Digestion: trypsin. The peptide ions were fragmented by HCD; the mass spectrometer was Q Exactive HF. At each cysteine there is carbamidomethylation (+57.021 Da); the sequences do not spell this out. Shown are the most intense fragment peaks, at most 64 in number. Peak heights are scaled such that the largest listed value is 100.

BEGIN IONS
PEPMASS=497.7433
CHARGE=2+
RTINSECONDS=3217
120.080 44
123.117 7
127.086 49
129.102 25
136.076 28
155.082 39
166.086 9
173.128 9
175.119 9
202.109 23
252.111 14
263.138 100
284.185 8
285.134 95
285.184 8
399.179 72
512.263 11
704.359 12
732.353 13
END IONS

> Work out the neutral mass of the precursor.
It is 993.472 Da, since (m/z − 1.00728) × 2 gives that value.

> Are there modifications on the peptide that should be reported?
No, none.

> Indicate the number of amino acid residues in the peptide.
It contains 8 residues.

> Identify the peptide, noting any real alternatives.
- FHNIYGPF	almost certain

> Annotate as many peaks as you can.
ion	m/z
y(2)	263.138
b(2)	285.134
b(3)	399.179
int GP-CO	127.086
F immonium	120.080
int GP	155.082
Y immonium	136.076
int HN	252.111
b(6)	732.353
b(4)	512.263
y(1)	166.086